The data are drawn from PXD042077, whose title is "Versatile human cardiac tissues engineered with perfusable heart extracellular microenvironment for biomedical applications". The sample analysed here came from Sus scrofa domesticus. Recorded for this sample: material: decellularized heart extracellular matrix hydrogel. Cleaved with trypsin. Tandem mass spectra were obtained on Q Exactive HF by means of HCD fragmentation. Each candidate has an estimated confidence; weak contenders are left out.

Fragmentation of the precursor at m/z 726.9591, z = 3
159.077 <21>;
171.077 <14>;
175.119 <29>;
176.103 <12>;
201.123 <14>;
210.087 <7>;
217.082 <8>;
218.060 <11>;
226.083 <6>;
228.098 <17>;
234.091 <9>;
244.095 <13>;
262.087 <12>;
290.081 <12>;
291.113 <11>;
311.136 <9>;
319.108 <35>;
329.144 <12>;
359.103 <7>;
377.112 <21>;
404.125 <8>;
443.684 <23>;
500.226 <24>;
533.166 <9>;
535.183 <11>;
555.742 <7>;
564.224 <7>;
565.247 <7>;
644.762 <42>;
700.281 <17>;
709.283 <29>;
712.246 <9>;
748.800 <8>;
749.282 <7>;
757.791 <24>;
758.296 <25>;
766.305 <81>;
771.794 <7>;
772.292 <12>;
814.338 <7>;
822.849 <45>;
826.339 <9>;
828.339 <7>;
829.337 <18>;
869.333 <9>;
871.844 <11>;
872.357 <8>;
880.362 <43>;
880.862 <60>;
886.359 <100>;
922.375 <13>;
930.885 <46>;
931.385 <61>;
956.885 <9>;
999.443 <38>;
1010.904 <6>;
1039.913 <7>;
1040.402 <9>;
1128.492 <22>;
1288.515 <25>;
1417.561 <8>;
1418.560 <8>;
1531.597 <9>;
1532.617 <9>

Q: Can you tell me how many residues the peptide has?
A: Peptide length = 18 residues.

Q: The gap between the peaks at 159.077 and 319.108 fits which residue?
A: Observed 160.031, residue mass 160.031, matched to cysteine (C) with carbamidomethylation.

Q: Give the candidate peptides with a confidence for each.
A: TGC[Carbamidomethyl]TDINEC[Carbamidomethyl]EIGAH[Carbamidomethyl]NC[Carbamidomethyl]DR
Est. probability: 90%

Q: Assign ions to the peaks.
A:
- 159.077: b_2
- 175.119: y_1
- 217.082: int TD
- 218.060: int GC[Carbamidomethyl]
- 226.083: int NE-H2O
- 234.091: int C[Carbamidomethyl]T-CO
- 244.095: int NE
- 262.087: int C[Carbamidomethyl]T
- 290.081: int EC[Carbamidomethyl]
- 291.113: a_3
- 319.108: b_3
- 359.103: int C[Carbamidomethyl]TD-H2O
- 377.112: int C[Carbamidomethyl]TD
- 404.125: int NEC[Carbamidomethyl]
- 443.684: y_7(2+)
- 500.226: y_8(2+)
- 533.166: int NEC[Carbamidomethyl]E
- 535.183: b_5
- 555.742: y_9-H2O(2+)
- 564.224: y_4
- 644.762: y_10(2+)
- 700.281: y_11-H2O(2+)
- 709.283: y_11(2+)
- 757.791: y_12-NH3(2+)
- 758.296: y_5
- 766.305: y_12(2+)
- 814.338: y_13-NH3(2+)
- 822.849: y_13(2+)
- 829.337: y_6
- 869.333: y_7-NH3
- 871.844: y_14-NH3(2+)
- 880.362: y_14(2+)
- 880.862: y_14(2+) 13C
- 886.359: y_7
- 922.375: y_15-NH3(2+)
- 930.885: y_15(2+)
- 931.385: y_15(2+) 13C
- 999.443: y_8
- 1010.904: y_16(2+)
- 1128.492: y_9
- 1288.515: y_10
- 1417.561: y_11
- 1418.560: y_11 13C
- 1531.597: y_12

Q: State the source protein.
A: Fibrillin-1 (FBN1, Q9TV36), residues 1318 to 1335; number of other genes with the same peptide: 8.

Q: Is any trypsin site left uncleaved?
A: No missed cleavages.

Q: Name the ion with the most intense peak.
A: That's y_7 at m/z 886.359, in other words the last 7 residues (GAHNCDR), charge 1+.

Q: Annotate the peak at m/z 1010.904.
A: The peak at m/z 1010.904 is the ion y_16(2+), which here means the last 16 residues (CTDINECEIGAHNCDR), charge 2+.